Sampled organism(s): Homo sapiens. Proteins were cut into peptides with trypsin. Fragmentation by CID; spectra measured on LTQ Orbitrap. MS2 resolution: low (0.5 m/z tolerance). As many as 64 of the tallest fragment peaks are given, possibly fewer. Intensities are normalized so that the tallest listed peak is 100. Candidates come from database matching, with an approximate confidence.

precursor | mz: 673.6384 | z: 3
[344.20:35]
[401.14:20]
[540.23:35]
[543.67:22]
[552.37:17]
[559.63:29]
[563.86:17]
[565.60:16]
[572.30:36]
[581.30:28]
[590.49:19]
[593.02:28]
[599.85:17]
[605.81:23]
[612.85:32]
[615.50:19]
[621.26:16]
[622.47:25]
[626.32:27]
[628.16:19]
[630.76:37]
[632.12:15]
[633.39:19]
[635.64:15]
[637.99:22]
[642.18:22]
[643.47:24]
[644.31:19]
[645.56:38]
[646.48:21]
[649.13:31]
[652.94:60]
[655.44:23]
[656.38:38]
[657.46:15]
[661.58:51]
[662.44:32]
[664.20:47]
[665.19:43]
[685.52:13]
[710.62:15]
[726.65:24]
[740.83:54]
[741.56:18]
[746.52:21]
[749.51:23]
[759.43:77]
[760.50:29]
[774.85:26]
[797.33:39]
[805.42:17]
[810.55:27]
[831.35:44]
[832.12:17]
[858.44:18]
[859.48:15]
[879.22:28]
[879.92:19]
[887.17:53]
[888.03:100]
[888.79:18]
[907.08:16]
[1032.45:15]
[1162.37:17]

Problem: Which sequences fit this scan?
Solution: DELM[+15.9949]QHM[+15.9949]DEVNDELIR
Posterior probability: 99%

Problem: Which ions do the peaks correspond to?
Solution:
- 401.14: y3
- 581.30: b9^2
- 630.76: b10^2
- 633.39: b5
- 645.56: y5
- 646.48: y5 isotope
- 759.43: y6
- 760.50: y6 isotope
- 831.35: y13^2
- 858.44: y7
- 888.03: y14^2
- 1032.45: b8

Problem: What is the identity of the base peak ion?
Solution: At m/z 888.03 the ion is y14^2, which denotes the last 14 residues (LMQHMDEVNDELIR), charge 2+.

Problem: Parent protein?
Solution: Epidermal growth factor receptor kinase substrate 8-like protein 2 (EPS8L2, Q9H6S3), residues 584 to 599.

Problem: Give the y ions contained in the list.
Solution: y3, y5, y6, y7, y13 and y14.